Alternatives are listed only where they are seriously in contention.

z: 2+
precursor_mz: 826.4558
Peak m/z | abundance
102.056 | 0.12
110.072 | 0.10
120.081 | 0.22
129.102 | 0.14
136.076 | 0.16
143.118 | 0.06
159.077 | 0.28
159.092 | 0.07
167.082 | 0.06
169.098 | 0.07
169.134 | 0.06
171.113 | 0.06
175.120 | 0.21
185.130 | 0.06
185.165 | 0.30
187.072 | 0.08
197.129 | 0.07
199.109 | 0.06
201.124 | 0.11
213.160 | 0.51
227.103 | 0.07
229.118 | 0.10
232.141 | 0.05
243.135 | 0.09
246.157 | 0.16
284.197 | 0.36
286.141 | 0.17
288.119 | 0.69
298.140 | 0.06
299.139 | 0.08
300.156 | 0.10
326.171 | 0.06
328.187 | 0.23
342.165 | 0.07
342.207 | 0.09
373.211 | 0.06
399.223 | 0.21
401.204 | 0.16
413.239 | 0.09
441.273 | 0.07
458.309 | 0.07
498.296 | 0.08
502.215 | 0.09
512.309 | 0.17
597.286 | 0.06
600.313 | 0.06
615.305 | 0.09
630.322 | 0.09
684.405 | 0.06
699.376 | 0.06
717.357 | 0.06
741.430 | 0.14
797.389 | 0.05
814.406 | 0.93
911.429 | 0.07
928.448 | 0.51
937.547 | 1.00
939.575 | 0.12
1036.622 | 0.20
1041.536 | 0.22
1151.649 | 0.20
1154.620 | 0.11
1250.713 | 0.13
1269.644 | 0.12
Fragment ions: y1 at 175.12; y2 at 246.16; y6 at 630.32; y7 at 717.36; y8 at 814.41; y9 at 928.45; y10 at 1041.54; y11 at 1154.62; y12 at 1269.64; b2 at 213.16; b3 at 284.20; b5 at 498.30; y8-NH3 at 797.39; y9-NH3 at 911.43; a2 at 185.17; internal AVD at 286.14; internal ASE at 288.12; internal VDL at 328.19; internal LAVD at 399.22; internal VDLL at 441.27; imm. E at 102.06
What it could be:
* VLAVDLLNPSPASEAR	99%
PTMs: none; Molecular formula: C72H122N20O24; Calculated monoisotopic mass: 1650.8941 Da; Precursor mass error: +1.8 ppm; Bond coverage: 11 of 15; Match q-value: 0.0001; Protein match: Small ribosomal subunit protein eS27 (crp-6, Q7RVN2); Taxon: Neurospora crassa; Stretches of unproven order: V1-L2, P11-E14

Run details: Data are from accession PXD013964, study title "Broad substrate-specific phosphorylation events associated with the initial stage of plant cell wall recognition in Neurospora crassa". The sample was taken from Neurospora crassa. The enzyme used for digestion was trypsin. Source instrument: Q Exactive.